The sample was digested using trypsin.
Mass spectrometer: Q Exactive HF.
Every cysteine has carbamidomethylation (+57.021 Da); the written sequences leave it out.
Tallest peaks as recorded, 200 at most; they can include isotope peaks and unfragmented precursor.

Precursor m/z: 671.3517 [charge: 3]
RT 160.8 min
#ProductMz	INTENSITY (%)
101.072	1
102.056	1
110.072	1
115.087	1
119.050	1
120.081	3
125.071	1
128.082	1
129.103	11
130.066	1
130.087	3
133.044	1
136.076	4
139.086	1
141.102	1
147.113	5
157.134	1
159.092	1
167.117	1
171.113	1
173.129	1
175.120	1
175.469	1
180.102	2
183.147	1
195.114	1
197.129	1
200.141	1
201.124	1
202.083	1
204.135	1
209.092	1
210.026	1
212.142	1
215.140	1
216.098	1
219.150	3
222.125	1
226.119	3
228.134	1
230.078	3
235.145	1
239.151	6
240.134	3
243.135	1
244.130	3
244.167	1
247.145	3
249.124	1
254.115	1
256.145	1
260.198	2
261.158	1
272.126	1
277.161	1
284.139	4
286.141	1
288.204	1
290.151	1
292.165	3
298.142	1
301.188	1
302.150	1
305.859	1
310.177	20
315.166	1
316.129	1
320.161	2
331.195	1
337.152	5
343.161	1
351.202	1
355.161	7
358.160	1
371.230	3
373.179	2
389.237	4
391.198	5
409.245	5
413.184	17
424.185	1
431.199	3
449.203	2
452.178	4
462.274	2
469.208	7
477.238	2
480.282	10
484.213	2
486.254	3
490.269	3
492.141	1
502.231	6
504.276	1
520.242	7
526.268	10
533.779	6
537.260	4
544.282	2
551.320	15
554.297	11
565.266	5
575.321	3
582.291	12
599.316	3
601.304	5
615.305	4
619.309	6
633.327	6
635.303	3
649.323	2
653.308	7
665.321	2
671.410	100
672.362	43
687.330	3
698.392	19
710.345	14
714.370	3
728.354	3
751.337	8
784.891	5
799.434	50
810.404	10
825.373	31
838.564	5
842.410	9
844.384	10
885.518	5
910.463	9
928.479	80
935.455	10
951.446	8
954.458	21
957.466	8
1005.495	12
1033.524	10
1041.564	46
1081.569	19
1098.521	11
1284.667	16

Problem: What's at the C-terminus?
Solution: Lysine (K).

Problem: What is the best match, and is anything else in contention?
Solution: QKDNIEDKLETFAAVYK 99%

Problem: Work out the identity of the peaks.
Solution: 101.072 (a1); 102.056 (imm. E); 120.081 (imm. F); 129.103 (y1-H2O); 130.087 (y1-NH3); 136.076 (imm. Y); 147.113 (y1); 171.113 (internal AV); 200.141 (internal NI-CO); 202.083 (internal DN-CO); 215.140 (internal IE-CO); 228.134 (internal NI); 230.078 (internal DN); 239.151 (b2-H2O); 240.134 (b2-NH3); 243.135 (internal IE); 244.130 (internal KD); 249.124 (internal TF); 290.151 (internal FAA); 292.165 (y2-H2O); 302.150 (internal TFA-H2O); 310.177 (y2); 320.161 (internal TFA); 343.161 (internal DNI); 355.161 (b3-NH3); 358.160 (internal IED); 371.230 (internal KLE); 391.198 (internal TFAA); 409.245 (y3); 449.203 (internal ETFA); 462.274 (y4-H2O); 469.208 (b4-NH3); 477.238 (b8-H2O 2+); 480.282 (y4); 486.254 (internal IEDK); 533.779 (b9-H2O 2+); 551.320 (y5); 582.291 (b5-NH3); 599.316 (b5); 649.323 (b11-NH3 2+); 698.392 (y6); 710.345 (b6-H2O); 728.354 (b6); 799.434 (y7); 825.373 (b7-H2O); 910.463 (y8-H2O); 928.479 (y8); 954.458 (b8-NH3); 1041.564 (y9)

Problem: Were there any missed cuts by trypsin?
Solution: 2 altogether: after K2 and K8.

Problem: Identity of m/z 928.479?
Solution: The ion y8 accounts for m/z 928.479: the last 8 residues (ETFAAVYK), charge 1+.

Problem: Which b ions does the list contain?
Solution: b5 and b6.

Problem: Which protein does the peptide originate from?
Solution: 40S ribosomal protein S7 (BN1205_092410, B9PNL1, Toxoplasma gondii), residues 164 to 180.